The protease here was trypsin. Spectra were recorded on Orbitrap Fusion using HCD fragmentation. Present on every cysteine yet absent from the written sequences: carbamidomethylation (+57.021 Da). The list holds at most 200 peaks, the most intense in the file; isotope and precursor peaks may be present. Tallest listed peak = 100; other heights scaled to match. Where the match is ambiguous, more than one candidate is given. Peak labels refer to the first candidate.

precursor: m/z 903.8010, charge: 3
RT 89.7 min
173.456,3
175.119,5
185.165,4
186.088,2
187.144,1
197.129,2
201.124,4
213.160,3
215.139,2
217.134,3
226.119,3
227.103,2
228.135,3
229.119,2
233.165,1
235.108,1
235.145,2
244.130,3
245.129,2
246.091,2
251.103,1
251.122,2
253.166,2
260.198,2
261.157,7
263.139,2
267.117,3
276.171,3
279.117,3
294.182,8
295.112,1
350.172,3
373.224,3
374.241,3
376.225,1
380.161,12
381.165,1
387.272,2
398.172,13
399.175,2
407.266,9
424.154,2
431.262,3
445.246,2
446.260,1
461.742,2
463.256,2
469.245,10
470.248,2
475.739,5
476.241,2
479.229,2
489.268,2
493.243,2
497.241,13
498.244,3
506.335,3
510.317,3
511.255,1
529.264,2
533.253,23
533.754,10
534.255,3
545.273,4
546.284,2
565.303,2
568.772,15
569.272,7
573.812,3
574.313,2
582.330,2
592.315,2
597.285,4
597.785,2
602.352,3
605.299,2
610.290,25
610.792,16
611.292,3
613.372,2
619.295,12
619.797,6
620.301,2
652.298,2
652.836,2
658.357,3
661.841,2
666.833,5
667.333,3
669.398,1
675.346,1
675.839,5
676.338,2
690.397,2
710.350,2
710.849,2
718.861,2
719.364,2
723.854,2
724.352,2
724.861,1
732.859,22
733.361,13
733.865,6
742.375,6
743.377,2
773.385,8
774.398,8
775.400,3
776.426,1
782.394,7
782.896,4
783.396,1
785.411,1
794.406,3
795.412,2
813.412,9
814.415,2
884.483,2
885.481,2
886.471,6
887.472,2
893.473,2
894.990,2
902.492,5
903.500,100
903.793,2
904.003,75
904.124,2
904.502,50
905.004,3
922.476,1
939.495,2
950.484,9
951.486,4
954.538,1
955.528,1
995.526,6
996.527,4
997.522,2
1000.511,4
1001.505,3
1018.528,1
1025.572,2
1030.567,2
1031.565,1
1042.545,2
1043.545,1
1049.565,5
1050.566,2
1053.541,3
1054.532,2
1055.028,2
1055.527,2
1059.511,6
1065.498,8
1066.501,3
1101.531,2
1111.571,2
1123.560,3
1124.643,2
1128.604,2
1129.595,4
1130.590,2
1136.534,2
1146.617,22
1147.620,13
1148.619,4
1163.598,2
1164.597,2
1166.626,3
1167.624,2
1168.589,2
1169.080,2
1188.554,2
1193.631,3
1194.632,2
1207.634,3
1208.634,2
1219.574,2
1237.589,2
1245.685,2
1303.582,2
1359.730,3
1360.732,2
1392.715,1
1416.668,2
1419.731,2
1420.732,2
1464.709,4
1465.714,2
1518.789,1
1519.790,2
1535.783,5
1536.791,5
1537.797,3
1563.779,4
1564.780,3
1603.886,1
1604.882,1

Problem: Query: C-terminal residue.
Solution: That is lysine (K).

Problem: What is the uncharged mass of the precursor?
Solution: Taking the proton mass 1.00728 off the m/z and then multiplying by 3 gives 2708.381 Da.

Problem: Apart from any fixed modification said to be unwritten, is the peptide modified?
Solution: No, nothing to report.

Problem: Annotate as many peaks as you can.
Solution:
int. TL-CO: 187.144
int. VP: 197.129
a2: 201.124
int. TL: 215.139
int. PF-CO: 217.134
int. LN: 228.135
b2: 229.119
y2-NH3: 244.130
int. PF: 245.129
y2: 261.157
int. FK: 276.171
int. PFK: 373.224
y3: 374.241
b8^2+: 475.739
b8^2+ isotope: 476.241
y4: 489.268
b9^2+: 533.253
b9^2+ isotope: 533.754
b9^2+ 2nd isotope: 534.255
int. PFKGD: 545.273
y10-NH3^2+: 565.303
b10^2+: 568.772
b10^2+ isotope: 569.272
y10^2+: 573.812
y10^2+ isotope: 574.313
y5: 602.352
b11-H2O^2+: 610.290
b11-H2O^2+ isotope: 610.792
b11-H2O^2+ 2nd isotope: 611.292
b11^2+: 619.295
b11^2+ isotope: 619.797
b11^2+ 2nd isotope: 620.301
int. PFKGDI: 658.357
b12-H2O^2+: 666.833
b12-H2O^2+ isotope: 667.333
b12^2+: 675.839
b12^2+ isotope: 676.338
b13-H2O^2+: 723.854
b13-H2O^2+ isotope: 724.352
b13^2+: 732.859
b13^2+ isotope: 733.361
b13^2+ 2nd isotope: 733.865
b6: 742.375
b6 isotope: 743.377
b14-H2O^2+: 773.385
y7: 774.398
y7 isotope: 775.400
b14^2+: 782.394
b14^2+ isotope: 782.896
b14^2+ 2nd isotope: 783.396
a7: 785.411
b7: 813.412
b7 isotope: 814.415
y8-H2O: 884.483
y9: 1049.565
y9 isotope: 1050.566
b9: 1065.498
b9 isotope: 1066.501
y10-H2O: 1128.604
y10-NH3: 1129.595
y10-NH3 isotope: 1130.590
b10: 1136.534
y10: 1146.617
y10 isotope: 1147.620
y10 2nd isotope: 1148.619
b21^2+: 1168.589
b11-H2O: 1219.574
b11: 1237.589
y11: 1245.685
y12: 1359.730
y12 isotope: 1360.732
b13: 1464.709
b13 isotope: 1465.714
a14: 1535.783
a14 isotope: 1536.791
a14 2nd isotope: 1537.797
b14: 1563.779
b14 isotope: 1564.780

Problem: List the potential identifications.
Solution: DIIRDEAHDATLNVPFKGDIDLNK
ID confidence: 0.99
Next best: n/a
Probably co-isolated: IREQLLNYYPEVIR, 2+, precursor 903.50. Ions: y1 175.119, y3 387.272, y5 613.372, y7 939.495, b8 1030.567, y8 1053.541, y9 1166.626, b9 1193.631, b11 1419.731, b12 1518.789